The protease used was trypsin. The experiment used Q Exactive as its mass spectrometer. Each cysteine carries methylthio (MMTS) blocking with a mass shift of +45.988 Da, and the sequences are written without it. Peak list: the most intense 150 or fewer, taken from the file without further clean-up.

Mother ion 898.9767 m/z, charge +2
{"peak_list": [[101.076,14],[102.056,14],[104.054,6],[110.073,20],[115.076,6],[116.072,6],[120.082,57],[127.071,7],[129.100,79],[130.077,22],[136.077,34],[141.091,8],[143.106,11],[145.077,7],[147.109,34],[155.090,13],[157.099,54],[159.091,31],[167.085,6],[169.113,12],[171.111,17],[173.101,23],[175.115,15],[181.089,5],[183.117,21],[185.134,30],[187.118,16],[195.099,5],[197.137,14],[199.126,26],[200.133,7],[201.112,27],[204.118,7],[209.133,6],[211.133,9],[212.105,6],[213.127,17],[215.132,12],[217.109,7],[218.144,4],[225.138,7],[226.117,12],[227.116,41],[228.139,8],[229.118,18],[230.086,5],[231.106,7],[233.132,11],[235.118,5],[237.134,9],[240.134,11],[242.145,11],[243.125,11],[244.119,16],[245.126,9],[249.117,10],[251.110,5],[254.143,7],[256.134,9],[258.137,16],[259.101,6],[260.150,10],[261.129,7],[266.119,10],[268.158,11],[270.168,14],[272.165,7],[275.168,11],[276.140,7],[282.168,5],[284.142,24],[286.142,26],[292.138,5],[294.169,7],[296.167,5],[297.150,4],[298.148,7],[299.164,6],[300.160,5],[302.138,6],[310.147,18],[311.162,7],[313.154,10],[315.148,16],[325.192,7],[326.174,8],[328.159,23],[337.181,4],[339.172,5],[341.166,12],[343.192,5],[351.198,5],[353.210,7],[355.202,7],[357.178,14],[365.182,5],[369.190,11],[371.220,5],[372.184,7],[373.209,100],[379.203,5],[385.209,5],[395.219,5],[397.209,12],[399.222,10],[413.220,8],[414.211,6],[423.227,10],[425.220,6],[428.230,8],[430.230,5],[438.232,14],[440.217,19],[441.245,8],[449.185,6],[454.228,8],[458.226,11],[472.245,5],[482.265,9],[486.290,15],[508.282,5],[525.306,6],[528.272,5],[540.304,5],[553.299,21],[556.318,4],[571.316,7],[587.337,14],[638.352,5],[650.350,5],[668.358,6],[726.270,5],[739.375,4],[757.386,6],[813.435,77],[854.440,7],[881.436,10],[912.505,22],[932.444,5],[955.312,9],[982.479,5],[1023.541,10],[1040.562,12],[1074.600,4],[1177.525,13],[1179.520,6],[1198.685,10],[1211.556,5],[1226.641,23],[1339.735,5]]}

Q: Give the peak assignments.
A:
- 373.209: y(3) +PEK
- 486.290: y(4) +L
- 587.337: y(5) +T
- 813.435: y(7) +PE
- 912.505: y(8) +V
- 1040.562: y(9) +Q
- 1226.641: y(10) +W
- 1339.735: y(11) +L
- 157.099: b(2) +GV
- 286.142: b(3) +E
- 357.178: b(4) +A
- 458.226: b(5) +T
- 571.316: b(6) +L
- 757.386: b(7) +W
- 355.202: y(3)-18
- 1023.541: y(9)-17
- 339.172: b(4)-18
- 440.217: b(5)-18
- 553.299: b(6)-18
- 739.375: b(7)-18
- 129.100: a(2)
- 430.230: a(5)
- 302.138: int(EAT)
- 326.174: int(VPE)
- 414.211: int(WQV)
- 428.230: int(LWQ)
- 454.228: int(QVPE)
- 102.056: imm(E)
- 159.091: imm(W)

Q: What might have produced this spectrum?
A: GVEATLWQVPETLPEK
Assignment confidence: 99%

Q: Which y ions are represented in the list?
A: y3, y4, y5, y7, y8, y9, y10 and y11.